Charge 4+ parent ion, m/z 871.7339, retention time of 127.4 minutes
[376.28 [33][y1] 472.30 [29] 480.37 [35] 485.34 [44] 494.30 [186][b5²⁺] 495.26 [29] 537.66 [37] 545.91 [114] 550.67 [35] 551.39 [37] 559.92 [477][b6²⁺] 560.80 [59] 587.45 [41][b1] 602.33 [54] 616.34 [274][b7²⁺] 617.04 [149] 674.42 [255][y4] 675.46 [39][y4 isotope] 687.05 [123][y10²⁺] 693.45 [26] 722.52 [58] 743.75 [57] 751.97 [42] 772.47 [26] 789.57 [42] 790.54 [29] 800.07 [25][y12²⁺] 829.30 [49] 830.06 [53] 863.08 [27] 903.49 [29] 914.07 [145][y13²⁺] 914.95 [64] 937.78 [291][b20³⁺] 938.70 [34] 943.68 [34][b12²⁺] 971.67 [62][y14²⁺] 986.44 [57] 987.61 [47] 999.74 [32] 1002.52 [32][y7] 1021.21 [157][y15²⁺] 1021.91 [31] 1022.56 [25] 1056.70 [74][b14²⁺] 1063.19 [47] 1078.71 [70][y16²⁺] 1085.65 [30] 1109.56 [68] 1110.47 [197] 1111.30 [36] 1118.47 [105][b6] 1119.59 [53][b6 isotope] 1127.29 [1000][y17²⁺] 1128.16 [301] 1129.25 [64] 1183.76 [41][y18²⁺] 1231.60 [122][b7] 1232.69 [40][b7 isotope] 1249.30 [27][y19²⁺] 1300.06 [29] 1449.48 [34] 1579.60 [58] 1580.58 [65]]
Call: (+229.16)-K(+229.16)PTTTMIPDVDC(+125.05)LLWAIGRDPNSK(+229.16)
Match confidence: confident, 99%
PTMs: a TMT 6/10/11-plex tag on the N-terminus, a TMT 6/10/11-plex tag on K1, N-ethylmaleimide on C12 and a TMT 6/10/11-plex tag on K24 | Elemental formula: C147[13C]12H258N35[15N]3O44S2 | Calculated monoisotopic mass: 3482.8874 Da | Explained intensity: 62% | Protein's organism: Mus musculus | Residues the ladder does not order: P2-T5, W15-I17, G18-D20, P21-S23

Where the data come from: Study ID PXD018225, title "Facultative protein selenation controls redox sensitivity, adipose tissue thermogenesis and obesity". Sample organism: Mus musculus. Tissue homogenized with TCEP and iodoacetamide or NEM alkylation, LysC/trypsin digestion, C18 SPE; nanoLC C18 180 min gradient, data-dependent MS/MS on Orbitrap (Fusion/Velos), some experiments with TMT SPS-MS3 quantitation. Digestion was done with trypsin. Run on LTQ Orbitrap Velos, fragmented with CID. Fragment m/z values are accurate only to about 0.5.